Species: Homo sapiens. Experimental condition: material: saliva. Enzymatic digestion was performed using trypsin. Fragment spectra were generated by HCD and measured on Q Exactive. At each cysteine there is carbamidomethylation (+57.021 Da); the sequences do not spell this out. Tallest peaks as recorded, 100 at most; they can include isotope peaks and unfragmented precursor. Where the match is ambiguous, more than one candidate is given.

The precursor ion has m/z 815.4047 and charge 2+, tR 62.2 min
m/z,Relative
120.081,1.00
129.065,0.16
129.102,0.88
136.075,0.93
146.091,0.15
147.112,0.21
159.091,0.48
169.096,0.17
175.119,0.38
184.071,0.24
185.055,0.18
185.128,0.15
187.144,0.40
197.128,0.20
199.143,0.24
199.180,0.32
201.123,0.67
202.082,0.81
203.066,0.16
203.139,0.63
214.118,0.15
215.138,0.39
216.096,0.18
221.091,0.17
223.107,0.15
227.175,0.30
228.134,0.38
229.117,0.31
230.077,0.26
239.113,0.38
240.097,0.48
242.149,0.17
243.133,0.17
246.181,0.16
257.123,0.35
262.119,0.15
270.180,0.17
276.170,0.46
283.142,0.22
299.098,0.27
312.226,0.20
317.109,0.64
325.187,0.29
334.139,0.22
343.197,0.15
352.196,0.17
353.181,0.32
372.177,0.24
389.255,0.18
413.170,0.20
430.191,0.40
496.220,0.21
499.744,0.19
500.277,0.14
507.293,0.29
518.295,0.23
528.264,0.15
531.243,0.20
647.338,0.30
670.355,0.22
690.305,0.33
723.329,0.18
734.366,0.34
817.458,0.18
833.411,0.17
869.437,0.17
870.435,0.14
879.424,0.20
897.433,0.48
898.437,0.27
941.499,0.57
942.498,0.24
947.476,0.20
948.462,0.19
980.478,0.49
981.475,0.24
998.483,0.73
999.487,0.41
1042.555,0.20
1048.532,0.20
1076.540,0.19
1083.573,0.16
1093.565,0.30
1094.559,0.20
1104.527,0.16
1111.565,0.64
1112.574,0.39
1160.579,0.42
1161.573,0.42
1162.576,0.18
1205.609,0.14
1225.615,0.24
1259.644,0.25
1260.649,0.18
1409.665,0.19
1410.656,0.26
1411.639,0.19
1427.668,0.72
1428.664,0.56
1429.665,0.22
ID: FKLEESYTLNSDLA 0.99
PTMs: none
Calculated monoisotopic mass: 1628.7934 Da
Backbone bonds with an ion: 10 of 13
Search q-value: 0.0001
Source protein: Leukocyte elastase inhibitor (SERPINB1, P30740)
Protein positions: 276-289
Organism: Homo sapiens
Termini: one end was not made by the enzyme
Order not shown by the fragments: F1-K2, S11-D12, L13-A14
Fragment assignments: 203.14 is y(2) +LA | 276.17 is b(2) +FK | 389.26 is b(3) +L | 518.30 is b(4) +E | 647.34 is b(5) +E | 734.37 is b(6) +S | 897.43 is b(7) +Y | 998.48 is b(8) +T | 499.74 is b(8)^2 | 1111.57 is b(9) +L | 1225.62 is b(10) +N | 1427.67 is b(12) +SD | 185.13 is y(2)-H2O | 879.42 is b(7)-H2O | 980.48 is b(8)-H2O | 1409.67 is b(12)-H2O | 869.44 is a(7) | 1083.57 is a(9) | 299.10 is int NSD-H2O | 317.11 is int NSD | 372.18 is int LEE | 430.19 is int LNSD | 120.08 is imm F | 136.08 is imm Y | 870.44 is a(7) M+1 | 898.44 is b(7) M+1 | 981.48 is b(8)-H2O M+1 | 999.49 is b(8) M+1 | 1112.57 is b(9) M+1 | 1428.66 is b(12) M+1 | 1429.67 is b(12) M+2